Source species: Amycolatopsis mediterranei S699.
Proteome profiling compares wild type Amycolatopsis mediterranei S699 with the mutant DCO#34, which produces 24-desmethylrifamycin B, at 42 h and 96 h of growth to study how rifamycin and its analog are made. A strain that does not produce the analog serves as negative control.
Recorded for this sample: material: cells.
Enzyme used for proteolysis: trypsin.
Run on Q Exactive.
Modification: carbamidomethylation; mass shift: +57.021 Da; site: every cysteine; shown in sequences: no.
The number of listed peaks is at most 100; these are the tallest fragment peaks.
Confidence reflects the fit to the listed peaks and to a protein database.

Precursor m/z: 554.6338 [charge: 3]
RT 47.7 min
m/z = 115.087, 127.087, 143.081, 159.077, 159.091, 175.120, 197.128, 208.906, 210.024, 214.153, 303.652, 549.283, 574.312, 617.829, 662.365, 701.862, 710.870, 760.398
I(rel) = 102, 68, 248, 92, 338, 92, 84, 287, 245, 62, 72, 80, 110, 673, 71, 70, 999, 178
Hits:
1) AAVWSVTSWTELRR [90%]
Molecular formula: C75H116N22O21
Error: +6.6 ppm
Bond coverage: 5 of 13
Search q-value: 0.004
Protein match: Pyruvate dehydrogenase E1 component (aceE, A0A9R0NTZ8)
Taxon: Amycolatopsis mediterranei
Observed mass: 1660.880 Da
Identified fragments: 710.870 is y(11)^2 | 617.829 is y(10)^2 | 159.091 is immonium W | 143.081 is b(2) | 760.398 is y(12)^2 | 574.312 is y(9)^2 | 115.087 is a(2) | 175.120 is y(1) | 701.862 is y(11)-18^2 | 214.153 is a(3)